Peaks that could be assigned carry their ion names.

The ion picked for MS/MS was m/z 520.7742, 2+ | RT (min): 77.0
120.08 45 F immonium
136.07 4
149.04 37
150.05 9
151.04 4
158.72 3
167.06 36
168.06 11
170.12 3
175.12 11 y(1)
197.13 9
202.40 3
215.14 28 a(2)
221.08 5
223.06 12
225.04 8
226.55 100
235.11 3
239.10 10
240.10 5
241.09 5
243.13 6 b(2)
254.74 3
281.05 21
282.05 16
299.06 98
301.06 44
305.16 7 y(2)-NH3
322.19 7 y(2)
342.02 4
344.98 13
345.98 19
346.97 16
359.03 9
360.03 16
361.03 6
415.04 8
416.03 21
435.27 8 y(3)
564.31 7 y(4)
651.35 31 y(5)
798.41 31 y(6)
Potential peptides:
1. EIFSEIFR: 0.99
Mods: none
Elemental formula: C49H73N11O14
Calculated monoisotopic mass: 1039.5338 Da
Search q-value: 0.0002
Observed mass: 1039.534 Da
Residues whose order the peaks leave open: E1-I2

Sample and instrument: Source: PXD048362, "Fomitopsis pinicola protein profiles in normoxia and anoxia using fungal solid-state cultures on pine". Sampled organism(s): Fomitopsis pinicola. The sample was digested using trypsin. The spectra were recorded on Orbitrap Exploris 480.